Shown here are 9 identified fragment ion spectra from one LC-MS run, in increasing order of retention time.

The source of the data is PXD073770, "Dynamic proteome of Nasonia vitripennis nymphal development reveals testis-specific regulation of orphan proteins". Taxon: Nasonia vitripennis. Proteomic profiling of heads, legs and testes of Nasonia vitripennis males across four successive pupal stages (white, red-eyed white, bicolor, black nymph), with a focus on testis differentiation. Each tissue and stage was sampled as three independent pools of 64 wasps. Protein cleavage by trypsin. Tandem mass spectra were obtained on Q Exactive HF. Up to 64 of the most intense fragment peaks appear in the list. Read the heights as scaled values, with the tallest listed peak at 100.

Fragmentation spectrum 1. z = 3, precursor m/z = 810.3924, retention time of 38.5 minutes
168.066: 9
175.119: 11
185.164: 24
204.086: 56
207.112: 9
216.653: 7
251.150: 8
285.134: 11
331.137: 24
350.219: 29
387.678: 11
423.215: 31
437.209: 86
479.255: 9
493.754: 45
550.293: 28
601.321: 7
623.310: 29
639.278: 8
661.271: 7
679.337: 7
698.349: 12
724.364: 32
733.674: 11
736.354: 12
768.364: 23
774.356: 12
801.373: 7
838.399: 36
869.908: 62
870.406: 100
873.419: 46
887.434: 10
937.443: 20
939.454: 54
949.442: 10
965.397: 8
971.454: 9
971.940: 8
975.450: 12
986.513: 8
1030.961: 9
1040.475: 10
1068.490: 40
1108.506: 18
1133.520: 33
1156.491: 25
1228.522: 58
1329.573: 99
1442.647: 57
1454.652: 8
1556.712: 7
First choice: VLHEAEGHIITC(+57.02)ETNTGEVYR via the M+1 peak, secure, 99%
Precursor neutral mass: 2428.155 Da (M+1 peak); Order taken from the database: V1-L2, G17-Y20
What each peak is:
| m/z | ion |
|---|---|
| 175.119 | y1 |
| 623.310 | y5 |
| 724.364 | y6 |
| 838.399 | y7 |
| 939.454 | y8 |
| 1068.490 | y9 |
| 1228.522 | y10 |
| 1329.573 | y11 |
| 1442.647 | y12 |
| 975.450 | y17 2+ |
| 1108.506 | y19 2+ |
| 350.219 | b3 |
| 479.255 | b4 |
| 550.293 | b5 |
| 679.337 | b6 |
| 736.354 | b7 |
| 873.419 | b8 |
| 437.209 | b8 2+ |
| 986.513 | b9 |
| 493.754 | b9 2+ |
| 1030.961 | y18-H2O 2+ |
| 185.164 | a2 |
| 251.150 | LH internal |

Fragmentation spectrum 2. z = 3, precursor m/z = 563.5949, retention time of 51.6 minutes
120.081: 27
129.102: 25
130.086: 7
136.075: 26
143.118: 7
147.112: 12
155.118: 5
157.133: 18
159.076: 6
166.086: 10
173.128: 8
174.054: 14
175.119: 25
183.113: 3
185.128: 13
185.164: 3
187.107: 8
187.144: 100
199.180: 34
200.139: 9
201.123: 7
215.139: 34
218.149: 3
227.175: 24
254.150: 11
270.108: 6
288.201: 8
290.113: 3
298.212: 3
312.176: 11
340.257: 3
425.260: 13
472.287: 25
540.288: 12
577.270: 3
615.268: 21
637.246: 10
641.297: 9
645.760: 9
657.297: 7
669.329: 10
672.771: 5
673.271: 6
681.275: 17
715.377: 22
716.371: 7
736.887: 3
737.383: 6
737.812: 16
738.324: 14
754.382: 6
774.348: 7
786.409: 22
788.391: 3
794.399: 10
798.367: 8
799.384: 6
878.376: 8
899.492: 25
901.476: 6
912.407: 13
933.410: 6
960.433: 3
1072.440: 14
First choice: TLLAW(+31.99)C(+57.02)NEEDHLR, probable, 90%
Mass error: +0.3 ppm; Precursor neutral mass: 1687.763 Da; Order taken from the database: T1-L2
What each peak is:
| m/z | ion |
|---|---|
| 175.119 | y1 |
| 288.201 | y2 |
| 425.260 | y3 |
| 540.288 | y4 |
| 669.329 | y5 |
| 798.367 | y6 |
| 912.407 | y7 |
| 1072.440 | y8 |
| 645.760 | y9 2+ |
| 681.275 | y10 2+ |
| 737.812 | y11 2+ |
| 215.139 | b2 |
| 637.246 | y9-NH3 2+ |
| 672.771 | y10-NH3 2+ |
| 187.144 | a2 |
| 298.212 | LLA internal |
| 673.271 | y10-NH3 2+ isotope |

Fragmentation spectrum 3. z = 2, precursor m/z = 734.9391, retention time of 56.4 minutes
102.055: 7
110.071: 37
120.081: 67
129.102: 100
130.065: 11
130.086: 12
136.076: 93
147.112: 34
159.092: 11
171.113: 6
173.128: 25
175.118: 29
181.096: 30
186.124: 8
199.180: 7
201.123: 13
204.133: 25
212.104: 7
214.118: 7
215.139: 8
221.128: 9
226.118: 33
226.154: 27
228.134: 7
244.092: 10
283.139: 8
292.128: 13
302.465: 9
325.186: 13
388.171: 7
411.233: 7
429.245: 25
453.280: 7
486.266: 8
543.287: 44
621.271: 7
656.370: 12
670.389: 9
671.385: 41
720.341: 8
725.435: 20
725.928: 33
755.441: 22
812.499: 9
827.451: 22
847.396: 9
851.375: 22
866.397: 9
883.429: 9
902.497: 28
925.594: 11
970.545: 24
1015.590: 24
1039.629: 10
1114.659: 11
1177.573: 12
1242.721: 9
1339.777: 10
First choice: KPQVLFVLGGPGAGK via the M+1 peak, secure, 99%
Precursor neutral mass: 1467.864 Da (M+1 peak); Order taken from the database: L5-F6, P11-A13
What each peak is:
| m/z | ion |
|---|---|
| 147.112 | y1 |
| 204.133 | y2 |
| 429.245 | y5 |
| 486.266 | y6 |
| 543.287 | y7 |
| 656.370 | y8 |
| 755.441 | y9 |
| 1015.590 | y11 |
| 1114.659 | y12 |
| 1242.721 | y13 |
| 1339.777 | y14 |
| 670.389 | y14 2+ |
| 226.154 | b2 |
| 453.280 | b4 |
| 812.499 | b7 |
| 925.594 | b8 |
| 1039.629 | b10 |
| 129.102 | y1-H2O |
| 130.086 | y1-NH3 |
| 186.124 | y2-H2O |
| 725.435 | precursor-H2O 2+ |
| 725.928 | precursor-NH3 2+ |
| 171.113 | LG internal |
| 212.104 | GGP internal |
| 226.118 | PQ internal |
| 228.134 | QV internal |
| 283.139 | GPGA internal |
| 325.186 | PQV internal |
| 120.081 | immonium F |

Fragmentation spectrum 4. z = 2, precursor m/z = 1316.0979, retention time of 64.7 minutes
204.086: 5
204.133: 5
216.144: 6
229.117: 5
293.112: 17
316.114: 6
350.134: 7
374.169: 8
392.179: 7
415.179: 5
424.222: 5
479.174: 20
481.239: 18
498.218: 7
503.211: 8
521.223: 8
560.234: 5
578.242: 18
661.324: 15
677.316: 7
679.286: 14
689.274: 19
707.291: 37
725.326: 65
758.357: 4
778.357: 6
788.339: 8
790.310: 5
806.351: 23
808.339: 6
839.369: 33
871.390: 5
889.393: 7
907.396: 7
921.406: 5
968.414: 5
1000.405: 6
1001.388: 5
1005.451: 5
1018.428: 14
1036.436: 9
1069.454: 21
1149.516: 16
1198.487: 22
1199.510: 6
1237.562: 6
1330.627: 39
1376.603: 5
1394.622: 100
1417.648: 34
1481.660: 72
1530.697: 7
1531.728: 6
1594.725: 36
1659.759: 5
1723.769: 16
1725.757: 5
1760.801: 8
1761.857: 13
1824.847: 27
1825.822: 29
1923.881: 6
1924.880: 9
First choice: EVYEGEVTELSPVETENPM(+15.99)GGYGK via the M+1 peak, secure, 98%
Precursor neutral mass: 2630.181 Da (M+1 peak); Order taken from the database: E1-V2, P12-V13, P18-M19, G21-Y22, G23-K24
What each peak is:
| m/z | ion |
|---|---|
| 204.133 | y2 |
| 424.222 | y4 |
| 481.239 | y5 |
| 725.326 | y7 |
| 839.369 | y8 |
| 968.414 | y9 |
| 1069.454 | y10 |
| 1198.487 | y11 |
| 1394.622 | y13 |
| 1481.660 | y14 |
| 1594.725 | y15 |
| 1723.769 | y16 |
| 1824.847 | y17 |
| 1923.881 | y18 |
| 229.117 | b2 |
| 392.179 | b3 |
| 521.223 | b4 |
| 578.242 | b5 |
| 707.291 | b6 |
| 806.351 | b7 |
| 907.396 | b8 |
| 1036.436 | b9 |
| 1149.516 | b10 |
| 661.324 | y7-CH4SO |
| 1330.627 | y13-CH4SO |
| 1376.603 | y13-H2O |
| 1417.648 | y14-CH4SO |
| 374.169 | b3-H2O |
| 503.211 | b4-H2O |
| 560.234 | b5-H2O |
| 689.274 | b6-H2O |
| 788.339 | b7-H2O |
| 889.393 | b8-H2O |
| 1018.428 | b9-H2O |
| 679.286 | a6 |
| 778.357 | a7 |
| 293.112 | YE internal |
| 316.114 | EGE internal |
| 350.134 | YEG internal |
| 415.179 | EGEV internal |
| 479.174 | YEGE internal |
| 1924.880 | y18 isotope |

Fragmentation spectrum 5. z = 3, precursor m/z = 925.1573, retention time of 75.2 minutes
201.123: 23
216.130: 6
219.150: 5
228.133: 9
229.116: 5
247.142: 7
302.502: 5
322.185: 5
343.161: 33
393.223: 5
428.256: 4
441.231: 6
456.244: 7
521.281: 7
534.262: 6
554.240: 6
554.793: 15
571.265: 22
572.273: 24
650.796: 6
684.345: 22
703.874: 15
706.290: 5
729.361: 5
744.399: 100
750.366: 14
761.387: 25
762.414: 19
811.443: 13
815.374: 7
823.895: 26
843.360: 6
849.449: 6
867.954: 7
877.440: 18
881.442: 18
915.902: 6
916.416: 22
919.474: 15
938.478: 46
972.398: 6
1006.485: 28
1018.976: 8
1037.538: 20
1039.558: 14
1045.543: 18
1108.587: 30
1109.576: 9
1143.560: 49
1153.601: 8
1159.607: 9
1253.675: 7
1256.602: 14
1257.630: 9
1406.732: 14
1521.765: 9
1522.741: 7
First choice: DLNLDINKLNVN(+0.98)GGAIAVGHPLGASGSR, secure, 99%
Mass error: -0.6 ppm; Precursor neutral mass: 2772.450 Da; Order taken from the database: D1-L2, N7-L9, G13-I16, P21-L22, G23-R28
What each peak is:
| m/z | ion |
|---|---|
| 534.262 | y6 |
| 744.399 | y8 |
| 881.442 | y9 |
| 441.231 | y9 2+ |
| 938.478 | y10 |
| 1037.538 | y11 |
| 1108.587 | y12 |
| 554.793 | y12 2+ |
| 1406.732 | y16 |
| 703.874 | y16 2+ |
| 1521.765 | y17 |
| 761.387 | y17 2+ |
| 867.954 | y19 2+ |
| 1045.543 | y22 2+ |
| 1159.607 | y24 2+ |
| 229.116 | b2 |
| 343.161 | b3 |
| 456.244 | b4 |
| 571.265 | b5 |
| 684.345 | b6 |
| 1039.558 | b9 |
| 1153.601 | b10 |
| 554.240 | b5-NH3 |
| 201.123 | a2 |
| 919.474 | precursor-NH3 3+ |
| 228.133 | LN internal |

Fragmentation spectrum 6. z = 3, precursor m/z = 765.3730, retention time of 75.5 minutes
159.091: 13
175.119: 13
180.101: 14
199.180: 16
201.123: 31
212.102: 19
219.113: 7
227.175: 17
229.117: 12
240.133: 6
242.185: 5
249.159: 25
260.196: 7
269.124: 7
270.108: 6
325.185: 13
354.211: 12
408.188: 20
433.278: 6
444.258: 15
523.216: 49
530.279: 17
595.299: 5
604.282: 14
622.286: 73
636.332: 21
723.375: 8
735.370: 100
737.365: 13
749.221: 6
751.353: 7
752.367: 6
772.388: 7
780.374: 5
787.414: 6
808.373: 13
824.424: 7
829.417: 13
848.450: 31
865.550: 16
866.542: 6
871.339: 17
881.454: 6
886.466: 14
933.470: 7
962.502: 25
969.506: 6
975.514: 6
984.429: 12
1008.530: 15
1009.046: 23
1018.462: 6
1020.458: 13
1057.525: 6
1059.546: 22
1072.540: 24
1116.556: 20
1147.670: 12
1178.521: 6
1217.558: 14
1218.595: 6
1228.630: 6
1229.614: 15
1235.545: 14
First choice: KIW(+15.99)C(+57.02)FGPDGTGPNILVDC(+57.02)TK, probable, 90%
Mass error: +4.4 ppm; Precursor neutral mass: 2293.097 Da; Order taken from the database: K1-I2, P7-D8, G9-T10, C18-K20
What each peak is:
| m/z | ion |
|---|---|
| 408.188 | y3 |
| 523.216 | y4 |
| 622.286 | y5 |
| 735.370 | y6 |
| 848.450 | y7 |
| 962.502 | y8 |
| 1059.546 | y9 |
| 530.279 | y9 2+ |
| 1116.556 | y10 |
| 772.388 | y15 2+ |
| 242.185 | b2 |
| 444.258 | b3 |
| 604.282 | b4 |
| 751.353 | b5 |
| 808.373 | b6 |
| 1020.458 | b8 |
| 1178.521 | b10 |
| 1235.545 | b11 |
| 780.374 | b14 2+ |
| 1018.462 | y18-NH3 2+ |
| 1217.558 | b11-H2O |
| 199.180 | IL-CO internal |
| 212.102 | PN internal |
| 227.175 | IL internal |
| 269.124 | GPN internal |
| 270.108 | GPD internal |
| 325.185 | PNI internal |
| 159.091 | immonium W |

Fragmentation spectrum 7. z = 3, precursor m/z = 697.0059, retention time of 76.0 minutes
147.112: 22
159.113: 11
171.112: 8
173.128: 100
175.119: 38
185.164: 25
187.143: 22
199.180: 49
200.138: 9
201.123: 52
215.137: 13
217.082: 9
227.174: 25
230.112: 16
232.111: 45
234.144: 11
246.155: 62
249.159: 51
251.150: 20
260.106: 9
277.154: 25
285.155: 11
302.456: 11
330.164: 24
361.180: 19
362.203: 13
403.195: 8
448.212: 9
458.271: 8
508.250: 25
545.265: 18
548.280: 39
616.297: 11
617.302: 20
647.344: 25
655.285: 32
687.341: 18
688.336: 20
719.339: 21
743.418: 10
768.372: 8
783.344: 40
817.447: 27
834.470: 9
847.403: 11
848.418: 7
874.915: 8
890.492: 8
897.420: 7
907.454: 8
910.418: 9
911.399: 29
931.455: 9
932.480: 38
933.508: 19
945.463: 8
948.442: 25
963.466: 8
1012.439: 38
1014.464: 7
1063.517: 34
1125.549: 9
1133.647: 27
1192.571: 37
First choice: IYNGLSVSELTQQM(+15.99)FDAR via the M+1 peak, secure, 98%
Precursor neutral mass: 2087.996 Da (M+1 peak); Order taken from the database: I1-Y2, N3-G4, L5-E9
What each peak is:
| m/z | ion |
|---|---|
| 175.119 | y1 |
| 246.155 | y2 |
| 361.180 | y3 |
| 508.250 | y4 |
| 655.285 | y5 |
| 783.344 | y6 |
| 911.399 | y7 |
| 1012.439 | y8 |
| 1125.549 | y9 |
| 277.154 | b2 |
| 448.212 | b4 |
| 963.466 | b9 |
| 719.339 | y6-CH4SO |
| 847.403 | y7-CH4SO |
| 897.420 | y16-H2O 2+ |
| 945.463 | b9-H2O |
| 249.159 | a2 |
| 285.155 | NGL internal |
| 330.164 | SEL internal |

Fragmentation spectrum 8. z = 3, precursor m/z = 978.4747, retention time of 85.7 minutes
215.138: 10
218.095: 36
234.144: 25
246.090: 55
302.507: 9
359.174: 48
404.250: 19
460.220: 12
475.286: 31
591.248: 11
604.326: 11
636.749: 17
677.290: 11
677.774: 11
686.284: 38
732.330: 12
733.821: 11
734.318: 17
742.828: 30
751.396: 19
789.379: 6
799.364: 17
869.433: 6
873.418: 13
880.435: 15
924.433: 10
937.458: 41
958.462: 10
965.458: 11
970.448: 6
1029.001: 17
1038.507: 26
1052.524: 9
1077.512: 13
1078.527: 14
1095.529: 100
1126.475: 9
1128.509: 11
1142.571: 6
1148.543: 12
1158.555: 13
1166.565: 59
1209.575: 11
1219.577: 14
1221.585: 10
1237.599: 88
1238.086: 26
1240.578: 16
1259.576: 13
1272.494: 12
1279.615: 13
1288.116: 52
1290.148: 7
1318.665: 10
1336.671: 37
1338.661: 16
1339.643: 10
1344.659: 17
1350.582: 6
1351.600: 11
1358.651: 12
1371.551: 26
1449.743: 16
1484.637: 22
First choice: NMITGTSQADC(+57.02)AVLIVAAGTGEFEAGISK and a sodium ion in place of a proton (+21.982 Da), position not fixed by the fragments, probable, 90%
Precursor neutral mass: 2932.402 Da
What each peak is:
| m/z | ion |
|---|---|
| 234.144 | y2 |
| 404.250 | y4 |
| 475.286 | y5 |
| 604.326 | y6 |
| 751.396 | y7 |
| 880.435 | y8 |
| 937.458 | y9 |
| 1038.507 | y10 |
| 1095.529 | y11 |
| 1166.565 | y12 |
| 1237.599 | y13 |
| 1336.671 | y14 |
| 1449.743 | y15 |
| 1158.555 | y23 2+ |
| 1288.116 | y26 2+ |
| 1344.659 | y27 2+ |
| 246.090 | b2 |
| 359.174 | b3 |
| 460.220 | b4 |
| 1272.494 | b12 |
| 1371.551 | b13 |
| 1484.637 | b14 |
| 1077.512 | y11-H2O |
| 1318.665 | y14-H2O |
| 218.095 | a2 |
| 215.138 | IT internal |

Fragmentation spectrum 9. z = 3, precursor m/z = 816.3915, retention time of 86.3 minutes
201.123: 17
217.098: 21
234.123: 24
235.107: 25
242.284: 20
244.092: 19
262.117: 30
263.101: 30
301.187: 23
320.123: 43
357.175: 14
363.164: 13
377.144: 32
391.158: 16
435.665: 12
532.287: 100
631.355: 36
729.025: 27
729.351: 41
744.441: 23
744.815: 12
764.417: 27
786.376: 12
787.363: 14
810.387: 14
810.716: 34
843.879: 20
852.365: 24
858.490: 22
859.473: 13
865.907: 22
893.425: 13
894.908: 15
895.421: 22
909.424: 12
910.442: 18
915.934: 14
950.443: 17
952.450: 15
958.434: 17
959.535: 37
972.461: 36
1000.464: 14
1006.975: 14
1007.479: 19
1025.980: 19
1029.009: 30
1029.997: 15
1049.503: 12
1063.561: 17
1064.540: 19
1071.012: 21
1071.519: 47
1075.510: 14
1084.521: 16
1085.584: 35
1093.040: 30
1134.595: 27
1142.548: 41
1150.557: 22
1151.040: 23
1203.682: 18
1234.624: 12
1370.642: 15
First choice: FDGALNVDLTEFQTNLVPYPR and a potassium ion in place of a proton (+37.956 Da), position not fixed by the fragments, probable, 90%
Precursor neutral mass: 2446.153 Da
What each peak is:
| m/z | ion |
|---|---|
| 532.287 | y4 |
| 631.355 | y5 |
| 744.441 | y6 |
| 858.490 | y7 |
| 959.535 | y8 |
| 865.907 | y14 2+ |
| 972.461 | y16 2+ |
| 1029.009 | y17 2+ |
| 1064.540 | y18 2+ |
| 1093.040 | y19 2+ |
| 729.025 | y19 3+ |
| 1150.557 | y20 2+ |
| 263.101 | b2 |
| 320.123 | b3 |
| 391.158 | b4 |
| 1084.521 | y19-NH3 2+ |
| 235.107 | a2 |
| 363.164 | a4 |
| 810.387 | precursor-H2O 3+ |
| 810.716 | precursor-NH3 3+ |
| 244.092 | DGA internal |
| 357.175 | DGAL internal |